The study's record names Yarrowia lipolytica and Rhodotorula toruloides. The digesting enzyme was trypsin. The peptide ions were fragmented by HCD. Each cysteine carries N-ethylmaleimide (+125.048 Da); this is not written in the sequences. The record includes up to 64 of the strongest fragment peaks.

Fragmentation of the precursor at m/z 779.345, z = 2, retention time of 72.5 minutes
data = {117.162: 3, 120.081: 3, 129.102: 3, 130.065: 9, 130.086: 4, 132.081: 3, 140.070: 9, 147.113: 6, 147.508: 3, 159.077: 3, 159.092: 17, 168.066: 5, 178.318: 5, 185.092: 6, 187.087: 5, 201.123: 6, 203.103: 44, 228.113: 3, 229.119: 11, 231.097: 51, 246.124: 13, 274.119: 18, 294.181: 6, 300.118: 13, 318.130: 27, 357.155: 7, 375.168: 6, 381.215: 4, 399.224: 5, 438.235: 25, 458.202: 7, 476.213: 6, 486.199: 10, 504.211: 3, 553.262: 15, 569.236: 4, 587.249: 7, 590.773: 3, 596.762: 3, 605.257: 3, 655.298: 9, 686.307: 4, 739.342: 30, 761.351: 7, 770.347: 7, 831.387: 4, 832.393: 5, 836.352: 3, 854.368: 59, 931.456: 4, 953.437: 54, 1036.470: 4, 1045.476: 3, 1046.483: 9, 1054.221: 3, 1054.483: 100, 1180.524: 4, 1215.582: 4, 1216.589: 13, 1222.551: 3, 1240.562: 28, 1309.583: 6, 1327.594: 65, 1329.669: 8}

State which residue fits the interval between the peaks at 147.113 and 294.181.
Gap of 147.068 observed, consistent with residue mass 147.068 for phenylalanine (F).

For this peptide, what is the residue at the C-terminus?
Lysine [K].

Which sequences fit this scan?
TESWTVDWDGSFK (99%)

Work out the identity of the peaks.
147.113 y1 +K | 294.181 y2 +F | 381.215 y3 +S | 438.235 y4 +G | 553.262 y5 +D | 739.342 y6 +W | 854.368 y7 +D | 953.437 y8 +V | 1054.483 y9 +T | 1240.562 y10 +W | 1327.594 y11 +S | 231.097 b2 +TE | 318.130 b3 +S | 504.211 b4 +W | 605.257 b5 +T | 129.102 y1-H2O | 130.086 y1-NH3 | 836.352 y7-H2O | 1036.470 y9-H2O | 1222.551 y10-H2O | 1309.583 y11-H2O | 655.298 y11-H2O²⁺ | 300.118 b3-H2O | 486.199 b4-H2O | 587.249 b5-H2O | 203.103 a2 | 476.213 a4 | 770.347 parent-H2O²⁺ | 201.123 internal TV | 246.124 internal SW-CO | 274.119 internal SW | 357.155 internal SWT-H2O | 375.168 internal SWT | 120.081 immonium F | 159.092 immonium W

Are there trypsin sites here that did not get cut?
It has none.

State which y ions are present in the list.
y1, y2, y3, y4, y5, y6, y7, y8, y9, y10 and y11.

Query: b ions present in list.
b2, b3, b4 and b5.